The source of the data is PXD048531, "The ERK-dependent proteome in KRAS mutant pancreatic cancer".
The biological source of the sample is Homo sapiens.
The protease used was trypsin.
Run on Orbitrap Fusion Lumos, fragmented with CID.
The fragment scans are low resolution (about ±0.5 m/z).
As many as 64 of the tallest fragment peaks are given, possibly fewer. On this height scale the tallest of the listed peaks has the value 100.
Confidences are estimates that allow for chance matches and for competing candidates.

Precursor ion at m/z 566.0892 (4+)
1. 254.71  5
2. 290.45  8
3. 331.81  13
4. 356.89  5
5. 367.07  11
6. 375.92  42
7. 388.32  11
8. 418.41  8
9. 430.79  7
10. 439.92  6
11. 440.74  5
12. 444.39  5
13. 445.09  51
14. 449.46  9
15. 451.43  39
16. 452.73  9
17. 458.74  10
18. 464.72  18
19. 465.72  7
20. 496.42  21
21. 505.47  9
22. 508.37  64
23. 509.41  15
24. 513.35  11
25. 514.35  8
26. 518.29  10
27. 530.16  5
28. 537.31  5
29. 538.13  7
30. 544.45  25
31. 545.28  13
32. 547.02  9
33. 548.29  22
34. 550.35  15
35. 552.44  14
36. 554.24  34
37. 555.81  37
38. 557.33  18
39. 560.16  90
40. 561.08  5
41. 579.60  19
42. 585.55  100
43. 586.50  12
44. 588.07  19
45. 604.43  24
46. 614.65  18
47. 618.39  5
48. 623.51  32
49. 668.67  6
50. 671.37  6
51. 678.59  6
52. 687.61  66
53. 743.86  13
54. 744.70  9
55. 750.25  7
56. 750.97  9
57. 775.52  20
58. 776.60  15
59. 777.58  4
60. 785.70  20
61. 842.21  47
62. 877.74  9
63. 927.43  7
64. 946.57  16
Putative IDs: {"[TMTpro]-LFPLIQAM[Oxidation]HPTLAGK[TMTpro]": "99%"}
Calculated monoisotopic mass: 2260.3263 Da; Precursor mass error: +0.6 ppm; Intensity explained: 35%; Bond coverage: 9 of 14; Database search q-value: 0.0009
Peak labels: 254.71: y2(2+), 290.45: y3(2+), 418.41: b1, 451.43: y1, 508.37: y2, 509.41: y2+i, 537.31: a2, 544.45: b7(2+), 579.60: y3 or y8-17(2+), 588.07: y8(2+), 623.51: y9(2+), 687.61: y10(2+), 743.86: y11(2+), 775.52: b4, 785.70: b11(2+), 842.21: b12(2+), 877.74: b13(2+)